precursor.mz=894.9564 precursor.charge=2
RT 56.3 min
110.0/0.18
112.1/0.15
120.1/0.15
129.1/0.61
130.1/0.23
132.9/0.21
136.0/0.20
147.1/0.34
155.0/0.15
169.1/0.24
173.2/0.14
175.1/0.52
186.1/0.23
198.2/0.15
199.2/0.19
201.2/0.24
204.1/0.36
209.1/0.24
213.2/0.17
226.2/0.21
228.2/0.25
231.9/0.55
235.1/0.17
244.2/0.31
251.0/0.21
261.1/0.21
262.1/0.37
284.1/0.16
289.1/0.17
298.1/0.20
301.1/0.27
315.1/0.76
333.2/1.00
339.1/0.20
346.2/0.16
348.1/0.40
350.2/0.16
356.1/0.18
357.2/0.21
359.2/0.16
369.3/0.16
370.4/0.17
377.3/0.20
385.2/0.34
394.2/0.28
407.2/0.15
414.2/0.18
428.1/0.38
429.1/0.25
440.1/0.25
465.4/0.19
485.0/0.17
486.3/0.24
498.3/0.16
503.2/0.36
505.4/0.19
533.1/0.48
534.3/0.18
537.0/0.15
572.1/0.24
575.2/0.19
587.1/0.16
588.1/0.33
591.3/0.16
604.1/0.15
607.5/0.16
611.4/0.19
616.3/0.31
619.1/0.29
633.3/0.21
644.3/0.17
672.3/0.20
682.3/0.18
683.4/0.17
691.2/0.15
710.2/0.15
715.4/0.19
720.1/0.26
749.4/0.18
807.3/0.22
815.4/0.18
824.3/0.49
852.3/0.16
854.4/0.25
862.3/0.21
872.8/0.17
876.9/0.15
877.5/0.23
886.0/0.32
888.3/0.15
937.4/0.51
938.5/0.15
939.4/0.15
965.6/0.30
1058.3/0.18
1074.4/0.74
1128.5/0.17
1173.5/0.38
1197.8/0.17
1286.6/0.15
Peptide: C[Carbamidomethyl]ATLGIVHLYQGQSNK
Probability correct: 99%
Also possible: n/a
PTMs: carbamidomethylation on C1
Chemical formula: C77H125N23O24S
Calculated mass: 1787.8989 Da
Explained intensity: 43%
Order taken from the database: C1-A2, G12-Q13
Peak annotations:
147.1  y1
261.1  y2
348.1  y3
533.1  y5
824.3  y7
937.4  y8
1074.4  y9
1173.5  y10
1286.6  y11
672.3  y12 2+
231.9  b2
333.2  b3
503.2  b5
616.3  b6
715.4  b7
852.3  b8
965.6  b9
1128.5  b10
129.1  y1-H2O
807.3  y7-NH3
315.1  b3-H2O
428.1  b4-H2O
485.0  b5-H2O
132.9  a1
204.1  a2
644.3  y6-NH3 or y11 2+
886.0  parent-H2O 2+
110.0  imm H
136.0  imm Y
938.5  y8 M+1

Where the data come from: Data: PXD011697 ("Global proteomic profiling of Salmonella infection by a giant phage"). The sample is from Salmonella phage SPN3US. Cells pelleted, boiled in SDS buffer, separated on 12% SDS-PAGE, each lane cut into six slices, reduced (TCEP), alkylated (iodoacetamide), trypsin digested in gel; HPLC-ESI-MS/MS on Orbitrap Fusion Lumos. Sample conditions: material: cells; medium: M9CA medium with glucose. The peptides come from proteins digested with trypsin. Instrument for these spectra: Orbitrap Fusion Lumos. Expect fragment mass errors of up to 0.5 m/z.